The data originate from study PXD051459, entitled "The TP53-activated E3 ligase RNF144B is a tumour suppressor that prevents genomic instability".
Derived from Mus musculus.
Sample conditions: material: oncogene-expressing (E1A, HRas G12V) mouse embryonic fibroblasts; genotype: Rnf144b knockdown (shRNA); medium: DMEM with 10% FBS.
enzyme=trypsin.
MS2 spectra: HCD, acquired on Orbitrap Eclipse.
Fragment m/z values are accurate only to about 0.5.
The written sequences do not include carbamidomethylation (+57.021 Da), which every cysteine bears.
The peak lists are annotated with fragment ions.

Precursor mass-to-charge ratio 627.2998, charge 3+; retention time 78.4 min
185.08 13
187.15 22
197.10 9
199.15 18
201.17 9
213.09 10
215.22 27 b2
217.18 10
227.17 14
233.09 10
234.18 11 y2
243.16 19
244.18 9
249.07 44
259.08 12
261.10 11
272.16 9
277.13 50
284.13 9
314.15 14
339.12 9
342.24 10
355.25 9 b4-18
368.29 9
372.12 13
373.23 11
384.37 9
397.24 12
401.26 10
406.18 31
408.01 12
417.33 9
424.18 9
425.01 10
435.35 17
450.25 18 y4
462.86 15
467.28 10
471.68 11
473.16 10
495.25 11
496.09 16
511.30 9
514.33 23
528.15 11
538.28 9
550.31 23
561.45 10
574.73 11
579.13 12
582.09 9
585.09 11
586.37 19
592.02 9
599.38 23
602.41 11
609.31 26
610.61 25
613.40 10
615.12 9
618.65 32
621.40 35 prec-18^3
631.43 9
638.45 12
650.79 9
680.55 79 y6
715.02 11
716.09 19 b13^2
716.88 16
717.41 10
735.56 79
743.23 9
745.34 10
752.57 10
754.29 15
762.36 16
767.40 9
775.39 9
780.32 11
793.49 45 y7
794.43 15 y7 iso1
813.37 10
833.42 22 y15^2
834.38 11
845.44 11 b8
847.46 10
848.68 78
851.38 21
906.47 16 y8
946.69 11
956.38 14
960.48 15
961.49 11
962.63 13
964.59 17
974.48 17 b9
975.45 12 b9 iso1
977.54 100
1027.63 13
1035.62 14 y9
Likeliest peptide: ITSAPDMEEILTESESK
Confidence: 99%
PTMs: none
Calculated mass: 1878.8768 Da
Mass error: +0.4 ppm
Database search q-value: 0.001
Species: Mus musculus
Observed mass: 1878.878 Da